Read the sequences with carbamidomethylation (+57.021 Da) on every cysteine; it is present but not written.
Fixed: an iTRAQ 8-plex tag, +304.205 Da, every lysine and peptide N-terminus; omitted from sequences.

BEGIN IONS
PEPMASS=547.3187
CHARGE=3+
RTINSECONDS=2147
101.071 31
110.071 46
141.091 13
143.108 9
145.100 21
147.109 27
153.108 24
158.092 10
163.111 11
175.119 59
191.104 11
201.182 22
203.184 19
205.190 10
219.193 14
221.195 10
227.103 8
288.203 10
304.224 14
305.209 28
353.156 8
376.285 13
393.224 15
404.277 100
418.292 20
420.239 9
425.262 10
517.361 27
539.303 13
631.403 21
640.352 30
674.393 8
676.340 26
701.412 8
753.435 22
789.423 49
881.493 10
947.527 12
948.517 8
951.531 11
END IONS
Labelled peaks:
175.119 → y1
288.203 → y2
425.262 → y3
539.303 → y4
640.352 → y5
753.435 → y6
881.493 → y7
404.277 → b1
517.361 → b2
631.403 → b3
158.092 → y1-NH3
376.285 → a1
353.156 → internal-TNH
101.071 → immonium Q
110.071 → immonium H
Matches:
  VLNQQLTNHIR [firm]
Modified residues: only the fixed ones; Mass error: -7.9 ppm; Cleavages seen: 10 of 10; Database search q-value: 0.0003; Measured neutral mass: 1638.934 Da; Residues the ladder does not order: none

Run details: Sampled organism(s): Capra hircus. Experimental condition: strain: Anhui white goat; material: ovary; itraq mix: prepubertal and pubertal ovaries. Proteolytic enzyme: trypsin. Instrument = Q Exactive HF.